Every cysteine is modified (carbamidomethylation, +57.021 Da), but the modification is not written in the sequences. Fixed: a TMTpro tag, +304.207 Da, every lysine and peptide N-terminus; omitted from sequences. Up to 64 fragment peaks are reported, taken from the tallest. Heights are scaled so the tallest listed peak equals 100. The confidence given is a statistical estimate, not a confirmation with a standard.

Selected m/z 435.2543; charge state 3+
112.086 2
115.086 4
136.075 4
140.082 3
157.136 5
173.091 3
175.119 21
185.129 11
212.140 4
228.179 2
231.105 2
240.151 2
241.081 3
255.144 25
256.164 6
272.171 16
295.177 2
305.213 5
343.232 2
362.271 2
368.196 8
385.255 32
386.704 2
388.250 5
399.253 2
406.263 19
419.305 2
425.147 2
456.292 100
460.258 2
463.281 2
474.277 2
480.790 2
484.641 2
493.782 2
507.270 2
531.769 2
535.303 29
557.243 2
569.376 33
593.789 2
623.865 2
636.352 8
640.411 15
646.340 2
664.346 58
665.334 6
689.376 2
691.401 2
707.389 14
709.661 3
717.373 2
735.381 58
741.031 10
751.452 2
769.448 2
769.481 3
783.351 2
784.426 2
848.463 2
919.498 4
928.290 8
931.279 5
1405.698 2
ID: TEEALALPR (confidence 99%)
Modified residues: only the fixed ones | Share of listed intensity explained: 79% | Bond coverage: 8 of 8 | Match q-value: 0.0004 | Neutral mass: 1302.741 Da | Order taken from the database: none
Peak assignments: 175.119 [y_1] | 272.171 [y_2] | 385.255 [y_3] | 456.292 [y_4] | 569.376 [y_5] | 640.411 [y_6] | 769.448 [y_7] | 406.263 [b_1] | 535.303 [b_2] | 664.346 [b_3] | 735.381 [b_4] | 848.463 [b_5] | 919.498 [b_6] | 255.144 [y_2-NH3] | 751.452 [y_7-H2O] | 646.340 [b_3-H2O] | 717.373 [b_4-H2O] | 636.352 [a_3] | 707.389 [a_4] | 185.129 [AL internal] | 256.164 [ALA internal] | 112.086 [R-NH3 immonium] | 305.213 [whole tag]

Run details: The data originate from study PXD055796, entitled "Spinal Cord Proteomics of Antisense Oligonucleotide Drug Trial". Sample organism: Homo sapiens. Experimental condition: run type: fraction series; material: spinal cord tissue; extract: high-pH reversed-phase peptide fraction; fraction: 58. Proteolytic enzyme: trypsin. Fragment spectra were generated by HCD and measured on Orbitrap Astral.